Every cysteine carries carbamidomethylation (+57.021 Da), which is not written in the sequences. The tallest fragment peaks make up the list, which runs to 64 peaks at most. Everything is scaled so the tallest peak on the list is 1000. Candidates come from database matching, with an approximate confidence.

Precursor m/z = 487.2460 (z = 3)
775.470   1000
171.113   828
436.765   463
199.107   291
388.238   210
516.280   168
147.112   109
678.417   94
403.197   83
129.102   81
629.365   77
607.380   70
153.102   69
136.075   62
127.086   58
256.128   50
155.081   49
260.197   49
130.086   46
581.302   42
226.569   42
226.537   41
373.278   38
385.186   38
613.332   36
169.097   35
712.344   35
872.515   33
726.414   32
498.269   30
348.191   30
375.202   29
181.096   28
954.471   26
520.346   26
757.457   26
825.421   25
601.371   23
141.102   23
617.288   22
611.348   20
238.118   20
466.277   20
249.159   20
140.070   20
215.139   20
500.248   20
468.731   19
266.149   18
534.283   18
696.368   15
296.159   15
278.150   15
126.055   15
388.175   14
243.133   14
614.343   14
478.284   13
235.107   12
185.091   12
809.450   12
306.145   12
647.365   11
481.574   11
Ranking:
#1 QTYIELMDKYR (prob. 0.90)
Modifications: none; Formula: C65H102N16O20S; Intensity explained: 6%; Cleavages seen: 6 of 10; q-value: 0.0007; Organism: Fervidobacterium pennivorans; Residues the ladder does not order: Q1-Y3, K9-R11
Labelled peaks:
m/z 136.075: immonium Y
m/z 581.302: y4
m/z 712.344: y5
m/z 954.471: y7
m/z 825.421: y6
m/z 617.288: b5-H2O
m/z 466.277: y3
m/z 468.731: y7-H2O^2+
m/z 534.283: y8^2+
m/z 481.574: parent-NH3^3+
Probably mixed in: TPPASFLLK/2 at m/z 487.29, with y1 147.112, b2 199.107, y2 260.197, b3 296.159, y3 373.278, y4 520.346, y5 607.380, y6 678.417, y7 775.470

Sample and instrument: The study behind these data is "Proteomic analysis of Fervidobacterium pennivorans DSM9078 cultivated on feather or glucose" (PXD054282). The material is from Fervidobacterium pennivorans DSM 9078. Sample details: strain: DSM 9078; genome: CP003260. Digest: trypsin. Analysis was carried out on Orbitrap Exploris 480.